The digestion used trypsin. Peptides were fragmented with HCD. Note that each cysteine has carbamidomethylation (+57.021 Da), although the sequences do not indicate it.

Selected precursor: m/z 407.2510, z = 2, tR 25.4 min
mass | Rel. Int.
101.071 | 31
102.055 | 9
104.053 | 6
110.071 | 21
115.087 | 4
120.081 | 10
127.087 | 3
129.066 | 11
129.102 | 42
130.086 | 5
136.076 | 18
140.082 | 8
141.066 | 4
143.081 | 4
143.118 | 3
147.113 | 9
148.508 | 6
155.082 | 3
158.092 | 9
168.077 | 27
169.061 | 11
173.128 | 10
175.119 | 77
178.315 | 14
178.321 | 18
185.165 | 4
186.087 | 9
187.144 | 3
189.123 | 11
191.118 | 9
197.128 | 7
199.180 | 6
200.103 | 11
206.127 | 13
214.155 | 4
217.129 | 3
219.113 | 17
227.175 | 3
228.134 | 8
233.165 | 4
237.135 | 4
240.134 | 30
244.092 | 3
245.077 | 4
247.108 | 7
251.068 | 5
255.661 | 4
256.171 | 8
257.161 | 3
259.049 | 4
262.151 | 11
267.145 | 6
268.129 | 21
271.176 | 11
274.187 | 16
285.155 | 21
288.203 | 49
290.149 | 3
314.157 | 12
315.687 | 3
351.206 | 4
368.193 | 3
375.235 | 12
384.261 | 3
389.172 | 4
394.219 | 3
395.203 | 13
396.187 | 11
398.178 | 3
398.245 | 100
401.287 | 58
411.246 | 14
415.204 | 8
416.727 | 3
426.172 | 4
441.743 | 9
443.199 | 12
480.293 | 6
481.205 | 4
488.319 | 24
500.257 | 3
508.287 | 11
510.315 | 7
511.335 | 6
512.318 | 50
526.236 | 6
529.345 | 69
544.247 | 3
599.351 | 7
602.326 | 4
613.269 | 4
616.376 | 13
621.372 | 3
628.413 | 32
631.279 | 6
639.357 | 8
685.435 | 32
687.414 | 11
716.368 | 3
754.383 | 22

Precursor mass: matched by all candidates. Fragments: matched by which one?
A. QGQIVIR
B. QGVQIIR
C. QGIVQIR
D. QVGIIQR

Answer B: QGVQIIR.

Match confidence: 0.99
Ions assigned: [(101.071, "a1+"), (158.092, "a2+"), (168.077, "b2-H2O+"), (169.061, "b2-NH3+"), (175.119, "y1+"), (186.087, "b2+"), (199.180, "internal II-CO"), (227.175, "internal II"), (228.134, "internal VQ"), (257.161, "a3+"), (267.145, "b3-H2O+"), (268.129, "b3-NH3+"), (271.176, "y2-NH3+"), (285.155, "b3+"), (288.203, "y2+"), (384.261, "y3-NH3+"), (395.203, "b4-H2O+"), (396.187, "b4-NH3+"), (398.245, "prec-H2O++"), (401.287, "y3+"), (508.287, "b5-H2O+"), (511.335, "y4-H2O+"), (512.318, "y4-NH3+"), (529.345, "y4+"), (621.372, "b6-H2O+"), (628.413, "y5+"), (685.435, "y6+")]